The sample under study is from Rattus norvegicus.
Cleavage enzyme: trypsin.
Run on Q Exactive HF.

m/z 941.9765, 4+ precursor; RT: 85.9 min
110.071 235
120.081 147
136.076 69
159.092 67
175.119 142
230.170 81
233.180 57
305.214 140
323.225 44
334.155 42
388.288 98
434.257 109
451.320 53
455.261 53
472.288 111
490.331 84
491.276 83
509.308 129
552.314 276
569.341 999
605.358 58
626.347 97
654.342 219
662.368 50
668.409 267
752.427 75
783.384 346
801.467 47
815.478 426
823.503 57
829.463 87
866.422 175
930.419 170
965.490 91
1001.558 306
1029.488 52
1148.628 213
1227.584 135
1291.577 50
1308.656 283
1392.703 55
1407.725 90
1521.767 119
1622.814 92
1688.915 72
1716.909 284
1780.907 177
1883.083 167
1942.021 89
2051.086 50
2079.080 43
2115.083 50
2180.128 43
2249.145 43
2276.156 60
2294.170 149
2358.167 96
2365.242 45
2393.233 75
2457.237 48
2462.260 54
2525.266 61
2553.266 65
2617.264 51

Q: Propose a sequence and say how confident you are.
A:
* (tmtpro)-EGYEM(ox)VFDGK(tmtpro)PQHTNVC(cam)FWFVPPSLR	confident, 99%

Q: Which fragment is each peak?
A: 569.341: y(5) | 815.478: y(7) | 783.384: b(4) | 1001.558: y(8) | 1716.909: b(10)-64 | 1308.656: y(10) | 552.314: y(5)-17 | 668.409: y(6) | 110.071: immonium H | 654.342: b(3) | 1148.628: y(9) | 1780.907: b(10) | 866.422: b(5)-64 | 930.419: b(5) | 2294.170: b(15)-64 | 120.081: immonium F | 175.119: y(1) | 305.214: cleaved tag | 1227.584: b(8)-64 | 1521.767: y(12) | 472.288: y(4) | 434.257: b(1) | 626.347: a(3) | 2358.167: b(15) | 1622.814: y(13) | 965.490: b(6)-64 | 1407.725: y(11) | 1942.021: b(12)-64 | 490.331: GK(tmtpro) internal | 491.276: b(2) | 752.427: FDGK(tmtpro) internal | 2393.233: b(16)-64 | 136.076: immonium Y | 159.092: immonium W | 2553.266: b(17)-64 | 605.358: DGK(tmtpro) internal | 455.261: y(4)-17 | 1029.488: b(6) | 2617.264: b(17) | 1291.577: b(8) | 2457.237: b(16) | 2079.080: b(13)-64 | 2180.128: b(14)-64 | 334.155: FW internal

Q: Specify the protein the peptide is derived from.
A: Glutamate decarboxylase 2 (Gad2, Q05683), residues 489 to 514.

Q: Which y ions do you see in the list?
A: y1, y4, y5, y6, y7, y8, y9, y10, y11, y12 and y13.

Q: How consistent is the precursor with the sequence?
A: We calculate m/z 941.9767, so the error is -0.2 ppm.

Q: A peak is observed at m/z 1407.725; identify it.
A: The peak at m/z 1407.725 comes from y(11), that is, the last 11 residues (VCFWFVPPSLR), charge 1+.